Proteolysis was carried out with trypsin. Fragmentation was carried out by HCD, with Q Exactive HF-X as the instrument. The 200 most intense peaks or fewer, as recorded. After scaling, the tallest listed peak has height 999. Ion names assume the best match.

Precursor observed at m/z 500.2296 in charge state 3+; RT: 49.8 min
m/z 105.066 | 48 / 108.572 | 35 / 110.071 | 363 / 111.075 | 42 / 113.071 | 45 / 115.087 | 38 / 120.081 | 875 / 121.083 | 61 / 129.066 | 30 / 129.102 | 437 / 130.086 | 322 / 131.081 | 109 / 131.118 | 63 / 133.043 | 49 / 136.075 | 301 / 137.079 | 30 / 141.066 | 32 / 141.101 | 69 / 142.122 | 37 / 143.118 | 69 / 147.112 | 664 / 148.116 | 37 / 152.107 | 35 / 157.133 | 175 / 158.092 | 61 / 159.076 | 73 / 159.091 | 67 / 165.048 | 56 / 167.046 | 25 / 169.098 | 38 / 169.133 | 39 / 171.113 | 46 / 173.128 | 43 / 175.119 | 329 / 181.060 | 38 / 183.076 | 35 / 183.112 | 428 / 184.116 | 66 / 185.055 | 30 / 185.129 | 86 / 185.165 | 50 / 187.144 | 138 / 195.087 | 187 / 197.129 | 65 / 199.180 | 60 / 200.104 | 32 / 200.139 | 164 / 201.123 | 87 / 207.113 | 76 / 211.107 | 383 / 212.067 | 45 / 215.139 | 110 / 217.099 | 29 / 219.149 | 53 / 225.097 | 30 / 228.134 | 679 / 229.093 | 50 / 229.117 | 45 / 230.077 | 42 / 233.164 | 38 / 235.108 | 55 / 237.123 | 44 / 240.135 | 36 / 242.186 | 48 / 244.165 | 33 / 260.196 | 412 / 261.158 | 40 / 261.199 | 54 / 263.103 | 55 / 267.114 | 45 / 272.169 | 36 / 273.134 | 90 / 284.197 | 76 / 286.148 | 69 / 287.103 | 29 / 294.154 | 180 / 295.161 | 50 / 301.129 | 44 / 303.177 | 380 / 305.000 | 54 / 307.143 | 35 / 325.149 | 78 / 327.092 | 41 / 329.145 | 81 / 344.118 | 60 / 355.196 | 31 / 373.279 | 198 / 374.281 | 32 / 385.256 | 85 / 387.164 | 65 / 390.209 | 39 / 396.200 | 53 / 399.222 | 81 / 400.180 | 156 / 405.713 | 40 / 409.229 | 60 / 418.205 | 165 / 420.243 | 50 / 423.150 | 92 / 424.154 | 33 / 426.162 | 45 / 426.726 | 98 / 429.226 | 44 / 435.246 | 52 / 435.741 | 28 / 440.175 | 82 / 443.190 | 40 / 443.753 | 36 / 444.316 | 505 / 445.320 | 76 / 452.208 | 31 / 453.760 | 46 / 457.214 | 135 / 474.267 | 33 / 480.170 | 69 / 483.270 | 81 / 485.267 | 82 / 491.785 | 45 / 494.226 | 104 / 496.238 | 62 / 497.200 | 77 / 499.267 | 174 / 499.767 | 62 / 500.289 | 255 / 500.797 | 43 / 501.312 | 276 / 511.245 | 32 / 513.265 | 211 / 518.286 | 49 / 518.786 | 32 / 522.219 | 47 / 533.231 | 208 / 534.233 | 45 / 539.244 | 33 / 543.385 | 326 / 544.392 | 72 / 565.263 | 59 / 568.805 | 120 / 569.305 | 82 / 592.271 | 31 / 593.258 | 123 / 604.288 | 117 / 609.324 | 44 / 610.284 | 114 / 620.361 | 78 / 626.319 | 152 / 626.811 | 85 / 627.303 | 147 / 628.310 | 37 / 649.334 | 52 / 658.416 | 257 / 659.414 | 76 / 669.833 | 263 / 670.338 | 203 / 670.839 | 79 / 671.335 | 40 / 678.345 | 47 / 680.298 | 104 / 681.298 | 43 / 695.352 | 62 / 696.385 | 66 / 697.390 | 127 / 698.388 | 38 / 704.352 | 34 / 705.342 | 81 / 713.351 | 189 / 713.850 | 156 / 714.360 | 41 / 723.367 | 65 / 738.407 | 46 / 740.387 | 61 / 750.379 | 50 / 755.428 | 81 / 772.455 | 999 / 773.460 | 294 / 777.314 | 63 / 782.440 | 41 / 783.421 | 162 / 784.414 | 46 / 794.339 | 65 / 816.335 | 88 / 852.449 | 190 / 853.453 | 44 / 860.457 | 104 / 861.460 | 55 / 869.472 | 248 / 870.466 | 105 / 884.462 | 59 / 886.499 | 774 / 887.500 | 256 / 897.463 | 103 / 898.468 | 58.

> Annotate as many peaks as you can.
Imm-F = 120.08, y2 = 303.18, Imm-H = 110.07, y1 = 175.12, Imm-Y = 136.08, y4 = 533.23, b2 = 195.09, b3 = 294.15, y3 = 418.21, b4 = 457.21, b5 = 604.29, precursor-H2O³⁺ = 494.23, y5 = 680.30, b6 = 705.34, y2-NH3 = 286.15, y6 = 794.34, y6-NH3 = 777.31, y1-NH3 = 158.09, Imm-F+i = 121.08, b4²⁺ = 229.12, y4+i = 534.23, y4²⁺ = 267.11, a4 = 429.23, y5+i = 681.30, Imm-H+i = 111.08, Imm-Y+i = 137.08

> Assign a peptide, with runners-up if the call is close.
#1 GHVYFTNFDDQR [0.99]

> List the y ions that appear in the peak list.
y1, y2, y3, y4, y5 and y6.

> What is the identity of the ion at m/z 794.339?
m/z 794.339 is identified as y6, representing the last 6 residues (NFDDQR), charge 1+.